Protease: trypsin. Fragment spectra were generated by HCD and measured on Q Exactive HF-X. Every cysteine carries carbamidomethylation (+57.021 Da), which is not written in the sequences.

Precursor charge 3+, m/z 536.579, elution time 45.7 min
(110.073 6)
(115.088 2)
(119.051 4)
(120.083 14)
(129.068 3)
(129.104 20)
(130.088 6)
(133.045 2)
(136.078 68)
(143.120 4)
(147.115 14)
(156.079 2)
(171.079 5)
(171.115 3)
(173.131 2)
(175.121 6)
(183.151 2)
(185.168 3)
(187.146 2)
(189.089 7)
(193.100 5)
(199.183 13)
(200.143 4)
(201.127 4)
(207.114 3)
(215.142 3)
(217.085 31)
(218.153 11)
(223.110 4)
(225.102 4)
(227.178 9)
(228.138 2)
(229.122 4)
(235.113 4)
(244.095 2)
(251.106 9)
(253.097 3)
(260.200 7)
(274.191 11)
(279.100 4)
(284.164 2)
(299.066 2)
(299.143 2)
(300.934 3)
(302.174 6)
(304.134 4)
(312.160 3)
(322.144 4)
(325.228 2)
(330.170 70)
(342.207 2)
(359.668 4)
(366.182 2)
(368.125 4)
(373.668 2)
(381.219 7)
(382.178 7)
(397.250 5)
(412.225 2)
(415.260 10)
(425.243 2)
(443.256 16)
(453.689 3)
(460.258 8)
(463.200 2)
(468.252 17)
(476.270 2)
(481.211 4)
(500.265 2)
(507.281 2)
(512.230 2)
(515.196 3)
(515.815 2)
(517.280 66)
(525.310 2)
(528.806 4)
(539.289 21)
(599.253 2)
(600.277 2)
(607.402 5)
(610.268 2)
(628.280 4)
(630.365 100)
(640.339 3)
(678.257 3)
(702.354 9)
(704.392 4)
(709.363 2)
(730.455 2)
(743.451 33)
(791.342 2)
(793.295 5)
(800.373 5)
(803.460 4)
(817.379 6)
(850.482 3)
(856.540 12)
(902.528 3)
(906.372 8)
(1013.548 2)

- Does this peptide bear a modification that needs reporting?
  Yes. The peptide carries the following: deamidation on N2.

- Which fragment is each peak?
  Imm-Y (136.078), y5 (539.289), y1-H2O (129.104), y4 (468.252), y1 (147.115), Imm-F (120.083), y2 (218.153), y6 (702.354), b7 (906.372), y3 (381.219), y1-NH3 (130.088), Imm-H (110.073), y7 (817.379), y2-H2O (200.143), int N[Deamidated]HD (368.125), a2 (201.127), b2 (229.122), int YAS (322.144), b4 (481.211), int YAS-H2O (304.134), b5 (628.280), int N[Deamidated]HDF (515.196), b7²⁺ (453.689), b3 (366.182), b4-H2O (463.200), b5-H2O (610.268), b6 (791.342)

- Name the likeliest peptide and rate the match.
  1. LN[Deamidated]HDFYDYASYAK: good, 95%

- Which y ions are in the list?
  y1, y2, y3, y4, y5, y6 and y7.

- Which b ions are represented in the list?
  b2, b3, b4, b5, b6 and b7.